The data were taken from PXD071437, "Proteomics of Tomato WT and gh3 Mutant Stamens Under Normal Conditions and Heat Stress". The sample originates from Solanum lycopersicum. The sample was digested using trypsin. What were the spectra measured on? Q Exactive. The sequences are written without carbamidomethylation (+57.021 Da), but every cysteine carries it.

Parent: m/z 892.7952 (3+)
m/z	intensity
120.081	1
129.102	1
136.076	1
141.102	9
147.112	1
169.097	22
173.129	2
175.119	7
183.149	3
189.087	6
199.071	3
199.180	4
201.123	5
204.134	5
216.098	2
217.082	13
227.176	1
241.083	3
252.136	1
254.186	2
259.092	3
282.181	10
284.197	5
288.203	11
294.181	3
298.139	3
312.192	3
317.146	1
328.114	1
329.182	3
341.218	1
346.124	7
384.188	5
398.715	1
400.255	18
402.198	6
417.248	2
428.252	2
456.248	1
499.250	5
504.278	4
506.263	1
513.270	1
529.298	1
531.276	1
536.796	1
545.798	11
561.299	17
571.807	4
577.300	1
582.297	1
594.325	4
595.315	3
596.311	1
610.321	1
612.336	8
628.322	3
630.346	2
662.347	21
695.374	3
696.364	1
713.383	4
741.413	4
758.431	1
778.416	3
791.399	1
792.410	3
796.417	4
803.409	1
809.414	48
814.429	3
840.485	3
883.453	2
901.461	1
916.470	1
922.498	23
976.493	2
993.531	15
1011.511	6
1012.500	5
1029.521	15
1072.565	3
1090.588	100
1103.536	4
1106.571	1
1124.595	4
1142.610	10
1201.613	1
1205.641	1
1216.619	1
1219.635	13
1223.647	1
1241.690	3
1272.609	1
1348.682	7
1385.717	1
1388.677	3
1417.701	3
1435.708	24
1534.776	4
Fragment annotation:
y1+ +R	175.12
y2+ +I	288.20
y3+ +E	417.25
y4+ +S	504.28
y5+ +G	561.30
y6+ +T	662.35
y7+ +F	809.41
y8+ +I	922.50
y9+ +A	993.53
y10+ +P	1090.59
y10++	545.80
y11+ +E	1219.64
y11++	610.32
y12+ +E	1348.68
y13+ +S	1435.71
y14+ +V	1534.78
b2+ +LS	201.12
b4+ +SN	402.20
b5+ +P	499.25
b6+ +I	612.34
b7+ +T	713.38
b8+ +T	814.43
b9+ +S	901.46
b10+ +Q	1029.52
b11+ +L	1142.61
y7-H2O+	791.40
y10-H2O++	536.80
y11-H2O+	1201.61
y13-H2O+	1417.70
b4-H2O+	384.19
b6-H2O+	594.33
b7-H2O+	695.37
b8-H2O+	796.42
b9-H2O+	883.45
b10-H2O+	1011.51
b10-NH3+	1012.50
b11-H2O+	1124.60
a2+	173.13
internal PA-CO	141.10
internal PA	169.10
internal TS	189.09
internal SE-H2O	199.07
internal SQ	216.10
internal SE	217.08
internal EE-H2O	241.08
internal EE	259.09
internal PAI	282.18
internal PIT-H2O	294.18
internal EPA	298.14
internal PIT	312.19
internal TSQ	317.15
internal SEE-H2O	328.11
internal SQL	329.18
internal QLV	341.22
internal SEE	346.12
internal SQLV	428.25
imm F	120.08
Rank 1: LSSNPITTSQLVSEEPAIFTGSEIR, secure, 99%
Modified residues: none
Elemental formula: C116H190N30O42
Source protein: mitochondrial processing peptidase (A0A3Q7GGP4)
Location: 326-350
Organism: Solanum lycopersicum
Precursor neutral mass: 2675.364 Da
Likely interfering peptide: ILGLGDLGCQGMGIPVGK (2+, m/z 892.98): y1+ 147.11, y2+ 204.13, b2+ 227.18, b3+ 284.20, y4+ 400.26, y11+ 1103.54, y12+ 1216.62, b13+ 1272.61